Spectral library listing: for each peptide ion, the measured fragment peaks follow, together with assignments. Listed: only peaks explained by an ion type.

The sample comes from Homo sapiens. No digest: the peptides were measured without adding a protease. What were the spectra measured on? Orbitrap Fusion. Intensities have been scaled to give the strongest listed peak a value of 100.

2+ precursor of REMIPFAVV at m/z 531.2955
118.086 3 y1
143.118 3 AV-CO internal
171.113 1 AV internal
217.135 3 PF-CO internal
217.155 7 y2
245.129 4 PF internal
316.166 4 PFA internal
389.196 1 a3
400.166 2 b3-NH3
417.192 6 b3
513.249 3 b4-NH3
627.331 14 b5
746.403 22 a6
757.370 2 b6-NH3
774.398 64 b6
817.440 82 a7
828.408 2 b7-NH3
845.435 100 b7
916.509 16 a8
944.503 8 b8
Reliability: 0.99

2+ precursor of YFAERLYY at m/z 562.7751
102.055 2 immonium E
120.081 20 immonium F
136.076 60 immonium Y
182.081 5 y1
201.087 3 AE internal
283.144 33 a2
311.139 2 b2
357.188 5 AER internal
470.273 2 AERL internal
504.258 3 FAER internal
597.304 3 y4-NH3
614.331 9 y4
667.320 10 b5
743.373 12 y5
752.410 7 a6
780.406 6 b6
814.410 100 y6
915.474 7 a7
943.469 4 b7
961.478 43 y7
Reliability: 0.99

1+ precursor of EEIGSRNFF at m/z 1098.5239
259.093 19 b2
262.119 4 NF internal
372.174 4 b3
566.273 12 y4-NH3
644.340 6 a6
654.321 5 b6-H2O
672.332 28 b6
727.352 5 y6
758.380 12 a7
769.357 4 b7-NH3
786.377 19 b7
823.406 7 y7-NH3
840.440 68 y7
905.451 28 a8
933.447 26 b8
969.484 42 y8
1080.510 100 p-H2O
1081.498 24 p-NH3
Reliability: 0.99